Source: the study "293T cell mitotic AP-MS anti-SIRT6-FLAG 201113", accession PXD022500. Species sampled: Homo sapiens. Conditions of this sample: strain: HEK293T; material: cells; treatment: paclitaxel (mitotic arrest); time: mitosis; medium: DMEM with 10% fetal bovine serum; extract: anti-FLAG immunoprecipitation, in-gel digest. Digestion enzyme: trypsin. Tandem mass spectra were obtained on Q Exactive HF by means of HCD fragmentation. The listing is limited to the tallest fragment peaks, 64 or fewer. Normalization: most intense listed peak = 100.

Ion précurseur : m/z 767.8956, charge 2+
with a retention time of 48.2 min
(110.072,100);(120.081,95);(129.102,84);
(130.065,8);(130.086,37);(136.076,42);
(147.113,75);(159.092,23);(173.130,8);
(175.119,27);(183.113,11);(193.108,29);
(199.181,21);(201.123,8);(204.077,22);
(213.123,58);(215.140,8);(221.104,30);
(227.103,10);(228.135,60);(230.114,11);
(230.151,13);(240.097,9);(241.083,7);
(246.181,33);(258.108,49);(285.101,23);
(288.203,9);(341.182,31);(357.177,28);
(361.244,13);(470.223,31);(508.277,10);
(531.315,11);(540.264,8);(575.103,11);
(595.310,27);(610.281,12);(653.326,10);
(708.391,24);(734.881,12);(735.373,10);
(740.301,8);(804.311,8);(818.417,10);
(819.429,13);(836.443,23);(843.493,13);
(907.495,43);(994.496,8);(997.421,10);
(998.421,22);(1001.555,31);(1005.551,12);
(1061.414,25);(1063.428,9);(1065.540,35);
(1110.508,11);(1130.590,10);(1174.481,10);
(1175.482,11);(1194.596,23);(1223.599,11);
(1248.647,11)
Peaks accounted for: 129.10 y1-H2O, 130.09 y1-NH3, 147.11 y1, 213.12 b2, 230.11 int SAA, 341.18 b3, 357.18 int VQE, 361.24 y3, 470.22 b4, 508.28 y4, 531.32 y5-CH4SO, 595.31 y5, 610.28 b6-H2O, 653.33 y12-NH3++, 708.39 y6, 819.43 y7-NH3, 836.44 y7, 843.49 y8-CH4SO, 907.50 y8, 1001.56 y10-CH4SO, 1065.54 y10, 1194.60 y11
Peptide: (ac)-AVQESAAQLSM(ox)TLK (prob. 0.99)
Mods: acetylation on the N-terminus and oxidation on M11
Calculated mass: 1533.7709 Da
Intensity explained: 43%
Cleavages seen: 10 of 13
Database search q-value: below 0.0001
Protein match: E3 ubiquitin-protein transferase MAEA (MAEA, Q7L5Y9)
Residues: 2-15
Order taken from the database: A1-V2, S5-A6, T12-L13